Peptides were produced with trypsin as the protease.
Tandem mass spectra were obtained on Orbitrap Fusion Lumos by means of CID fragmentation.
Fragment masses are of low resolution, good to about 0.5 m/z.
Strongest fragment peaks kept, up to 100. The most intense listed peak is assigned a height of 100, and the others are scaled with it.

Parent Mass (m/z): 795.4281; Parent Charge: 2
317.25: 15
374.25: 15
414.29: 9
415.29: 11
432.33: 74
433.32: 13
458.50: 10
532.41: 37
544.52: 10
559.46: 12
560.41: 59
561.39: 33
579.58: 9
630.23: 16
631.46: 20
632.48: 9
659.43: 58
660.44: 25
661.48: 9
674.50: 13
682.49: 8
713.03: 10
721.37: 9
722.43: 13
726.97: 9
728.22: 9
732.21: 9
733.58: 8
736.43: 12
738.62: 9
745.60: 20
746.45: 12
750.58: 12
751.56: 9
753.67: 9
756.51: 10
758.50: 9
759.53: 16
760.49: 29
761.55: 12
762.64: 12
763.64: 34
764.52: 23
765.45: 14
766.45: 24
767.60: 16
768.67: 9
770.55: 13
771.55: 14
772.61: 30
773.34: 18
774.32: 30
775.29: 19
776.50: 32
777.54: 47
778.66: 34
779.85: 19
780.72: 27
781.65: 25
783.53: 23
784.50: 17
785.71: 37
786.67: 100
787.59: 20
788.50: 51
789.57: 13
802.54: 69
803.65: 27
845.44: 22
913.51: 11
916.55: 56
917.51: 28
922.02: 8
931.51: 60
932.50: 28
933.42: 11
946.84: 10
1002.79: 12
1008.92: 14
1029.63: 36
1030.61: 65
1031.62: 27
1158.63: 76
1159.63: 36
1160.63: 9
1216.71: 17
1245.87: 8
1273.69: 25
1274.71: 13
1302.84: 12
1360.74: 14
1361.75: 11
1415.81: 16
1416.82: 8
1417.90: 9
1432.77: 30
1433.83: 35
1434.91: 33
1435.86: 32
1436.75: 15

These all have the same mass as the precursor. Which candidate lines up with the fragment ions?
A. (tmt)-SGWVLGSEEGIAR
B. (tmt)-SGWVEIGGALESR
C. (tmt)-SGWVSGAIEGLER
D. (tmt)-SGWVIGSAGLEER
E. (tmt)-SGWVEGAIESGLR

E fits best. The matched b and y ions number 13 for A, 12 for B, 12 for C, 14 for D and 21 for E.

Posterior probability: 0.99
Fragment annotation:
* 317.25 = b1+
* 374.25 = b2+
* 414.29 = y4-H2O+
* 415.29 = y4-NH3+
* 432.33 = y4+
* 433.32 = y4+ 13C
* 532.41 = a3+
* 560.41 = b3+
* 561.39 = y5+
* 631.46 = a4+
* 659.43 = b4+
* 660.44 = b4+ 13C
* 674.50 = y6+
* 745.60 = y7+
* 746.45 = y7+ 13C
* 760.49 = a5+
* 770.55 = b5-H2O+
* 786.67 = precursor-H2O++
* 788.50 = b5+
* 789.57 = b5+ 13C
* 802.54 = y8+
* 803.65 = y8+ 13C
* 845.44 = b6+
* 913.51 = y9-H2O+
* 916.55 = b7+
* 917.51 = b7+ 13C
* 931.51 = y9+
* 932.50 = y9+ 13C
* 1029.63 = b8+
* 1030.61 = y10+
* 1031.62 = y10+ 13C
* 1158.63 = b9+
* 1159.63 = b9+ 13C
* 1216.71 = y11+
* 1273.69 = y12+
* 1274.71 = y12+ 13C
* 1302.84 = b11+
* 1415.81 = b12+
* 1416.82 = b12+ 13C